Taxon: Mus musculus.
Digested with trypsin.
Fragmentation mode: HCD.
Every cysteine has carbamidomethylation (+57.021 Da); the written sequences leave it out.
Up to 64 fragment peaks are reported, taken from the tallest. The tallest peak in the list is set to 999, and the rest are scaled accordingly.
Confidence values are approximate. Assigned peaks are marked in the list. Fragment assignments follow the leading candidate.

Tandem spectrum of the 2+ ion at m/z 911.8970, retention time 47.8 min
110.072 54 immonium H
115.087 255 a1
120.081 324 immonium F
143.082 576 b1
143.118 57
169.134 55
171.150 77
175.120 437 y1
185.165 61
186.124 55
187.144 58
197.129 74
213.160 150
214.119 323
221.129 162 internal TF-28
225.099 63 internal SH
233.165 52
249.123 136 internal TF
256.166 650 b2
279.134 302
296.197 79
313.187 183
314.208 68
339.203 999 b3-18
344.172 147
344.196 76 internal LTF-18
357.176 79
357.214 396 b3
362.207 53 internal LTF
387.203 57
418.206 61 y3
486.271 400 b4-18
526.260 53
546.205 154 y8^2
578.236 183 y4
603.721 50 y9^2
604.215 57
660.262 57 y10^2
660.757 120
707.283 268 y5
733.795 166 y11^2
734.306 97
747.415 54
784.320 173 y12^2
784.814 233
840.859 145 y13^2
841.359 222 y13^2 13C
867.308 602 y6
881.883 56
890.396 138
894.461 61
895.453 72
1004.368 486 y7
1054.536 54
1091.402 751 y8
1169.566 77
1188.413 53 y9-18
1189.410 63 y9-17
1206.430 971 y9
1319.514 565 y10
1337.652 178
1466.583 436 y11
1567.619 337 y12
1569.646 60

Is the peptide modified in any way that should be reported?
Yes. Reportable: carbamylation on the N-terminus.

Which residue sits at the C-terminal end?
Arginine (R).

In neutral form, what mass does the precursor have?
1821.779 Da, i.e. (m/z − 1.00728) × 2.

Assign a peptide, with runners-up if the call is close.
[Carbamyl]-VLTFLDSHCECNER (good)

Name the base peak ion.
m/z 339.203 = b3-18; the first 3 residues (VLT), charge 1+ after loss of water.

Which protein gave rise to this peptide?
Polypeptide N-acetylgalactosaminyltransferase 2 (Galnt2, Q6PB93), residues 218 to 231.

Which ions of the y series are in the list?
y1, y3, y4, y5, y6, y7, y8, y9, y10, y11, y12 and y13.